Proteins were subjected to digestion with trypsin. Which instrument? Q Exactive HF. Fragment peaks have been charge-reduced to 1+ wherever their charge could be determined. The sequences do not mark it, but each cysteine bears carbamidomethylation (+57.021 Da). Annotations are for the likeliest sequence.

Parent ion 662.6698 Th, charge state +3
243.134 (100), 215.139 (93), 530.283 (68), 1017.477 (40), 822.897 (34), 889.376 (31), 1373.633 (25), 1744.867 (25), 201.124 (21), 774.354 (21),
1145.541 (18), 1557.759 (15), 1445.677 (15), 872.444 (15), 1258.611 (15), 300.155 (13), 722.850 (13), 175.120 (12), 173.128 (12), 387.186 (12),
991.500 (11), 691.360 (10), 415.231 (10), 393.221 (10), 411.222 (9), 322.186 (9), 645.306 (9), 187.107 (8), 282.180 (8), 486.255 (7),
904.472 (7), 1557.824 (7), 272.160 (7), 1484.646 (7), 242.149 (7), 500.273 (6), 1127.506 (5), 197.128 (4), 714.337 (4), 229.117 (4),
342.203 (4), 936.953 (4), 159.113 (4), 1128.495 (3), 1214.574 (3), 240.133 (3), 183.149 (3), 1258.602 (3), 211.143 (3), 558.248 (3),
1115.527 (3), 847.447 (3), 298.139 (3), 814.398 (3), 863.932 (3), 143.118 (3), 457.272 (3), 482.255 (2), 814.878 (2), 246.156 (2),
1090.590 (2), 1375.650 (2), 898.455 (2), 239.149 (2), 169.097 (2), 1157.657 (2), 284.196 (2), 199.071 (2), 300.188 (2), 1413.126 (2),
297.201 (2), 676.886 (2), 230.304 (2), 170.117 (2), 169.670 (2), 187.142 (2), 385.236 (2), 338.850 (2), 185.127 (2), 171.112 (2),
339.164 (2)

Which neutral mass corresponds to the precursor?
The calculation (m/z − 1.00728) × 3 returns 1984.988 Da.

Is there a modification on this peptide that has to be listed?
Nope.

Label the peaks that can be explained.
175.120 [y(1)], 322.186 [y(2)], 393.221 [y(3)], 530.283 [y(4)], 645.306 [y(5)], 774.354 [y(6)], 889.376 [y(7)], 1017.477 [y(8)], 1145.541 [y(9)], 1258.611 [y(10)], 1373.633 [y(11)], 722.850 [y(12)²⁺], 1557.759 [y(13)], 822.897 [y(14)²⁺], 872.444 [y(15)²⁺], 936.953 [y(16)²⁺], 243.134 [b(2)], 342.203 [b(3)], 1127.506 [y(9)-H2O], 1128.495 [y(9)-NH3], 714.337 [y(12)-NH3²⁺], 814.398 [y(14)-NH3²⁺], 863.932 [y(15)-NH3²⁺], 411.222 [b(4)-H2O], 215.139 [a(2)], 159.113 [int. VS-CO], 169.097 [int. VS-H2O], 173.128 [int. SL-CO], 185.127 [int. LA], 187.107 [int. VS], 201.124 [int. SL], 229.117 [int. EV], 242.149 [int. LQ], 272.160 [int. SLA], 300.155 [int. LAD], 387.186 [int. SLAD]

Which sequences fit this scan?
LEVSLADLQKDEDHAFR, probability 99%

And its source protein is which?
Small ribosomal subunit protein eS1 (RPS1, A0A2J8EEL9), residues 66 to 82.

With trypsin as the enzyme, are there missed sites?
1 (after K10).

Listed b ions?
b2 and b3.